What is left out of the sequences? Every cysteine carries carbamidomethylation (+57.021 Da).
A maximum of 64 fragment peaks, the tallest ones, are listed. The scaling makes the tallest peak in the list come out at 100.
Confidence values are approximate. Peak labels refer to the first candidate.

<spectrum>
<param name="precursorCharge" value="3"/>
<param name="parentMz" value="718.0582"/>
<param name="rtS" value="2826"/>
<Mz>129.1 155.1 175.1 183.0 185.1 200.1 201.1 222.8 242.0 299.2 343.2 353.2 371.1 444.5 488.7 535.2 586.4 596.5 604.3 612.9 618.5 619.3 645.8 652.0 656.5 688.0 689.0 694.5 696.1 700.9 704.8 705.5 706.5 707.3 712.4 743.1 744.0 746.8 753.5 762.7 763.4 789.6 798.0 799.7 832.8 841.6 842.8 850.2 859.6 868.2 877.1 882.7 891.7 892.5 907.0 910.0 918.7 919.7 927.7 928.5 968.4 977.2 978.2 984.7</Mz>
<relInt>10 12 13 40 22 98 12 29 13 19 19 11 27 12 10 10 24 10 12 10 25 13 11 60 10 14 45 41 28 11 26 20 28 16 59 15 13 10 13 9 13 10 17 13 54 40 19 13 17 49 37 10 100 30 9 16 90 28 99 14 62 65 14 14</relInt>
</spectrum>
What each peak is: 175.1: y1 +R | 444.5: y3 +RL | 222.8: y3(2+) | 535.2: y11(2+) | 612.9: y12(2+) +R | 762.7: y15(2+) +DAL | 841.6: y17(2+) +SA | 877.1: y18(2+) +A | 927.7: y19(2+) +T | 977.2: y20(2+) +V | 652.0: y20(3+) | 694.5: y21(3+) +Q | 200.1: b2 +AQ | 299.2: b3 +V | 183.0: b2-17 | 696.1: b15-18(2+) or y14-18(2+) | 704.8: b15(2+) or y14(2+) | 712.4: p-18(3+)
Suggested sequence: AQVTASADALRGPGIAGGDRLR
Reliability: 0.99
Modified residues: none
Molecular formula: C89H154N32O30
Explained intensity: 41%
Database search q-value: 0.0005
Precursor neutral mass: 2151.153 Da
Order not fixed by the main ion series: S6-A7, D8-L10, G12-D19, R20-L21

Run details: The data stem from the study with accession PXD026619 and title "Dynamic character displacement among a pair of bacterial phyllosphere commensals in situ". Organisms in this study: Rhizobium sp. Leaf68 and Sphingomonas sp. Leaf257. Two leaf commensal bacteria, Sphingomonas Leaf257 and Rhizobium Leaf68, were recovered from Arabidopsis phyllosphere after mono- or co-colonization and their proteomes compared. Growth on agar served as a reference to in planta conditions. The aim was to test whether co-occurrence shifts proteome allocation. The digest was prepared with trypsin. Spectra were acquired by HCD fragmentation; the instrument was Orbitrap Fusion. The fragment scans are low resolution (about ±0.5 m/z).